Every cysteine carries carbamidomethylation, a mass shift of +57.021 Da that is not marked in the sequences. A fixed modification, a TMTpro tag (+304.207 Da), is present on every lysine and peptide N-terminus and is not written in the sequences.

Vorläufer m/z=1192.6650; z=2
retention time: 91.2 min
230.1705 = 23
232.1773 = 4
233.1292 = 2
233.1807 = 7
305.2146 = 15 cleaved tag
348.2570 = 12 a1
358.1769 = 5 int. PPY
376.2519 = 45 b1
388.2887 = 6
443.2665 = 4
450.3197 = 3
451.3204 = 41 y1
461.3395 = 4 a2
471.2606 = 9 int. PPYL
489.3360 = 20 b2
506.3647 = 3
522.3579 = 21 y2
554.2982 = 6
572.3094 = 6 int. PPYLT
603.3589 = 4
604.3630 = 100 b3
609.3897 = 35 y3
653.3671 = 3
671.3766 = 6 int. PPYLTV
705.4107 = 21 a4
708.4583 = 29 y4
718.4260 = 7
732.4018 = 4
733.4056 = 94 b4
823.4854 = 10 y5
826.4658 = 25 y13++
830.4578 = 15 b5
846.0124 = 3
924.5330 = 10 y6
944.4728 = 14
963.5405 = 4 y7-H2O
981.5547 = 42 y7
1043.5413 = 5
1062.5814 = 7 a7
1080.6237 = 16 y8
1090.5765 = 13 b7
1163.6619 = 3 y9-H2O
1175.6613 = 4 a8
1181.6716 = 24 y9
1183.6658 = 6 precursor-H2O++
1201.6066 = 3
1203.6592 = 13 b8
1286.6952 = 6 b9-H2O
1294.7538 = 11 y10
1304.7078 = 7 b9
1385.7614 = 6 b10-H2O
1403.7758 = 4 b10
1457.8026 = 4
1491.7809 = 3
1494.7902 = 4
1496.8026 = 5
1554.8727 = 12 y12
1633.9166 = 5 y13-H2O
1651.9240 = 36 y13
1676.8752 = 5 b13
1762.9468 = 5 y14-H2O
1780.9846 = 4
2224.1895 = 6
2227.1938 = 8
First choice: ALDEPPYLTVGTDVSAK
Reliability: 99%
PTMs: only the fixed ones | Elemental formula: C95[13C]14H176N20[15N]4O34 | Error: +0.9 ppm | Explained intensity: 85% | Backbone bonds with an ion: 15 of 16 | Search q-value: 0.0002 | Protein match: AT-rich interactive domain-containing protein 4B (ARID4B, Q4LE39) | Location: 3-19 | Observed mass: 2383.315 Da

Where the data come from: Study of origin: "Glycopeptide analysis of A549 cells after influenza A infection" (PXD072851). Conditions of this sample: organism: Homo sapiens; influenza A virus; strain: A549; material: cells; fraction: F14. Proteins were digested with trypsin. The peptide ions were fragmented by HCD.